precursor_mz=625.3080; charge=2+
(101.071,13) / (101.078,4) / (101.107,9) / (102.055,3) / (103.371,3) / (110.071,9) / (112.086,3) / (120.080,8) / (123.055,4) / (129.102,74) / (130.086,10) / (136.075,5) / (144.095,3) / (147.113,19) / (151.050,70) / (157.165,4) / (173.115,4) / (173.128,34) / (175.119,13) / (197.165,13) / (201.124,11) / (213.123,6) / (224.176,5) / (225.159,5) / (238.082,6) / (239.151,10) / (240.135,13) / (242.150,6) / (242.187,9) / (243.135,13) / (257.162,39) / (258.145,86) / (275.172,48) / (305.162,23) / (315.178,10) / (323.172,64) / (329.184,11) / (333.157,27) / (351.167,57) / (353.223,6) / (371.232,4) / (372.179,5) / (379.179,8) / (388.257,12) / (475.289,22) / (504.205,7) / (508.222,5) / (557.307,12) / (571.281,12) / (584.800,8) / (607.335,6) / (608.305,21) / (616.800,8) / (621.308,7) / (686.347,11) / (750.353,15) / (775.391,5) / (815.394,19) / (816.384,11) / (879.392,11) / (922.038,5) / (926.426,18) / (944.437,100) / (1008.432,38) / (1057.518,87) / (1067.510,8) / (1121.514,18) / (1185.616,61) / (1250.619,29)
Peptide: KLEEELEGM(ox)R
Reliability: probable, 90%
Precursor error: -0.4 ppm
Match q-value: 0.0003
Assignments: 101.107 a1, 102.055 imm. E, 112.086 imm. R-NH3, 175.119 y1, 224.176 b2-H2O, 225.159 b2-NH3, 242.187 b2, 315.178 y3-CH4SO, 353.223 b3-H2O, 371.232 b3, 379.179 y3, 508.222 y4, 557.307 y5-CH4SO, 616.800 precursor-NH3²⁺, 621.308 y5, 686.347 y6-CH4SO, 750.353 y6, 815.394 y7-CH4SO, 879.392 y7, 944.437 y8-CH4SO, 1008.432 y8, 1057.518 y9-CH4SO, 1121.514 y9

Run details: Taxonomy: Homo sapiens. Proteins were subjected to digestion with trypsin. The mass spectrometer used for acquisition was Orbitrap Fusion Lumos. Note that fragments of known charge are reported as if singly charged.